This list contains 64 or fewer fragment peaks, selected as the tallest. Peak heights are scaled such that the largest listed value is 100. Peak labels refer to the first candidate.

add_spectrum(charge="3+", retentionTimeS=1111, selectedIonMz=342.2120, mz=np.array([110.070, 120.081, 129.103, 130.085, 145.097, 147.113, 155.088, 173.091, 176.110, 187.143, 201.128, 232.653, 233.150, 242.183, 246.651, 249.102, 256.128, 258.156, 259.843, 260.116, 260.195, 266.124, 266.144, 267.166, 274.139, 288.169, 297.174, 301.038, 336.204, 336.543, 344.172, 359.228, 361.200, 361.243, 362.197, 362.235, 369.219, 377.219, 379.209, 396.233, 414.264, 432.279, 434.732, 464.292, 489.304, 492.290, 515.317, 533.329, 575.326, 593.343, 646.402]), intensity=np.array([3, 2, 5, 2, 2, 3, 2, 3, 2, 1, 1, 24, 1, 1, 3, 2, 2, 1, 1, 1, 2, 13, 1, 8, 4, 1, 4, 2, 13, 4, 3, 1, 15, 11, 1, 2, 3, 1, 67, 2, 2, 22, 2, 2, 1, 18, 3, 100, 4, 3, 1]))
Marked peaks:
m/z 110.070: Imm-H
m/z 129.103: y1-H2O
m/z 130.085: y1-NH3
m/z 145.097: internal-TA-CO
m/z 147.113: y1
m/z 173.091: internal-TA
m/z 246.651: b4++
m/z 249.102: b2-NH3
m/z 256.128: internal-TAT-H2O
m/z 260.195: y2
m/z 266.124: b2
m/z 267.166: y5++
m/z 274.139: internal-TAT
m/z 288.169: b5-H2O++
m/z 297.174: b5++
m/z 336.204: parent-H2O+++
m/z 361.200: b3-H2O
m/z 361.243: y3
m/z 379.209: b3
m/z 414.264: y4-H2O
m/z 432.279: y4
m/z 492.290: b4
m/z 515.317: y5-H2O
m/z 533.329: y5
m/z 575.326: b5-H2O
m/z 593.343: b5
m/z 646.402: y6
Hits:
- HQLITATIK (prob. 99%)
Molecular formula: C46H81N13O13
Backbone bonds with an ion: 7 of 8
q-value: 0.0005
Residues the ladder does not order: H1-Q2

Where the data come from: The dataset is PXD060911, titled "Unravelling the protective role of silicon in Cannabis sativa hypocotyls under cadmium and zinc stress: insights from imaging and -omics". The sample comes from Cannabis sativa. Sample details: material: hypocotyl; treatment: cadmium + silicon. Proteins were cut into peptides with trypsin. Acquisition details: instrument TripleTOF 6600, fragmentation CID.